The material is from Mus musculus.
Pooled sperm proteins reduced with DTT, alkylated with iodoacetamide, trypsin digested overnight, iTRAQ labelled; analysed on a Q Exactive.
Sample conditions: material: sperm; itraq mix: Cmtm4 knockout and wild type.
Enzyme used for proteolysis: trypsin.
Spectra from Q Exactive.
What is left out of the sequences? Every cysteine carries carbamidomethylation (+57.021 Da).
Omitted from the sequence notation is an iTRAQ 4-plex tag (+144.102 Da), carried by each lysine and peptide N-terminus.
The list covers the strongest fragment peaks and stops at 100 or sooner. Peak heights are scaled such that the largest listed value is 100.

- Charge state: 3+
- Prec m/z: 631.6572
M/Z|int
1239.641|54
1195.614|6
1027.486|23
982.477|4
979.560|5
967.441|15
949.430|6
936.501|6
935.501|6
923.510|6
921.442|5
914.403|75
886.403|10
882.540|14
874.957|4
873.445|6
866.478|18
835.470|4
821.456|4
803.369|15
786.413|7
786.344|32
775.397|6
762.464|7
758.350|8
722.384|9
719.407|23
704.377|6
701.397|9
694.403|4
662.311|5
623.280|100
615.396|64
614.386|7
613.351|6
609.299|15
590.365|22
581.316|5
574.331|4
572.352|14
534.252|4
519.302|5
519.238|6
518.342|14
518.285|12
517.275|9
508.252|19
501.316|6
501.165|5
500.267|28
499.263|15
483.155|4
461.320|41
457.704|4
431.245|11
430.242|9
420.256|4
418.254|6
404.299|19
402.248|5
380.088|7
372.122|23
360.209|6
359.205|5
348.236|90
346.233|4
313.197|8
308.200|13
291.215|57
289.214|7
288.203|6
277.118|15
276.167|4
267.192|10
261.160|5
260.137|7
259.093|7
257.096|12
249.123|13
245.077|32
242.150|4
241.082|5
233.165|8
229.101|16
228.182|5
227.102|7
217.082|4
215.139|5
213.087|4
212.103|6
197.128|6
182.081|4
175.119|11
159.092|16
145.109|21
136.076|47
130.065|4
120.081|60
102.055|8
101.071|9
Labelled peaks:
291.215	y1+ +K
348.236	y2+ +G
461.320	y3+ +L
590.365	y4+ +E
719.407	y5+ +E
360.209	y5++
866.478	y6+ +F
979.560	y7+ +L
508.252	b3+ +FTD
623.280	b4+ +D
786.344	b5+ +Y
914.403	b6+ +Q
1027.486	b7+ +L
572.352	y4-H2O+
701.397	y5-H2O+
758.350	a5+
886.403	a6+
217.082	internal-TD
233.165	internal-LF-CO
241.082	internal-EE-H2O
242.150	internal-QL
249.123	internal-FE-CO
259.093	internal-EE
261.160	internal-LF
277.118	internal-FE
101.071	imm(Q)
102.055	imm(E)
120.081	imm(F)
136.076	imm(Y)
145.109	whole tag
Peptide matches: {"FTDDYQLFEELGK": "very strong"}
Mods: only the fixed ones | Elemental formula: C82[13C]6H129N17[15N]2O27 | Theoretical neutral mass: 1891.9447 Da | Explained intensity: 52% | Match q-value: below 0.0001 | Protein: Calcium/calmodulin-dependent protein kinase type II subunit gamma (Camk2g, Q923T9) | Location: 10-22